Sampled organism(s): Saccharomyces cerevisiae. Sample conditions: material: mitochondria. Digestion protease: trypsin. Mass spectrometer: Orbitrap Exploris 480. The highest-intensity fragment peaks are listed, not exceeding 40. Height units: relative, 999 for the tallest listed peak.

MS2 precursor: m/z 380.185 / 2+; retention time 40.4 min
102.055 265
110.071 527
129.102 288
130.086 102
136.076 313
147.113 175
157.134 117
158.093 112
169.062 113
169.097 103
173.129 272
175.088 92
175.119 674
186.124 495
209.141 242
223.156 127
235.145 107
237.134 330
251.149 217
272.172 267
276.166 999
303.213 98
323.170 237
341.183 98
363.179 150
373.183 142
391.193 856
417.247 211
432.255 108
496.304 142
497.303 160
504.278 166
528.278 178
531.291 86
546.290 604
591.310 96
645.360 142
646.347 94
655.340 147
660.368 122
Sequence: [Gln->pyro-Glu]-QGSLDTR
Assignment confidence: 99%
Alternatives: n/a
Molecular formula: C30H50N10O13; Theoretical neutral mass: 758.3559 Da; Backbone bonds with an ion: 5 of 6; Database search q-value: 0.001; Organism: Saccharomyces cerevisiae
Explained peaks: 158.093 y(1)-NH3; 169.062 b(2); 175.119 y(1); 276.166 y(2); 373.183 y(3)-H2O; 391.193 y(3); 504.278 y(4); 591.310 y(5)